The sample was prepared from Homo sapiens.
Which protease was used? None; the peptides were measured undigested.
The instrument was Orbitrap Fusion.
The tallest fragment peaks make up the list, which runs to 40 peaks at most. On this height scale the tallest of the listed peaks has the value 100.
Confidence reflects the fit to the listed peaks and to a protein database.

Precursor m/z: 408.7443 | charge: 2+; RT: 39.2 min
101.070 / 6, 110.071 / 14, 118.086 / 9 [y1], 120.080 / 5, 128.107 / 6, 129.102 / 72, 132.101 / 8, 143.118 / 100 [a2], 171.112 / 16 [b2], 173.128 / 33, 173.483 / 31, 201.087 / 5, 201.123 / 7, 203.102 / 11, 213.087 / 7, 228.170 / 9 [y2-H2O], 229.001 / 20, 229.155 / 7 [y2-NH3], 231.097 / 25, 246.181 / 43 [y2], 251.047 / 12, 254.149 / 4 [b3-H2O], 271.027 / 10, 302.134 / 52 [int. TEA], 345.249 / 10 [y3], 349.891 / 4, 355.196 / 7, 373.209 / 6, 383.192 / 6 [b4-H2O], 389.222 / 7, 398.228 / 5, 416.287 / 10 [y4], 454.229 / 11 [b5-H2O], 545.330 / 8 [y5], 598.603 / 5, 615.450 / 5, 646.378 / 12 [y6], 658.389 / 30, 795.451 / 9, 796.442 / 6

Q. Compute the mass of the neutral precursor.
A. That works out to 815.474 Da: (m/z − 1.00728) × 2.

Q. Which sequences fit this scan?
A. GLTEAVKV
How sure: 99%

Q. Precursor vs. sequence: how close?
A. The computed m/z is 408.7449; the error is therefore -1.5 ppm.

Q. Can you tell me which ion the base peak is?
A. The ion at m/z 143.118 is a2, corresponding to the first 2 residues (GL), charge 1+, minus CO.

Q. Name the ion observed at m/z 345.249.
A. What appears at m/z 345.249 is y3, namely the last 3 residues (VKV), charge 1+.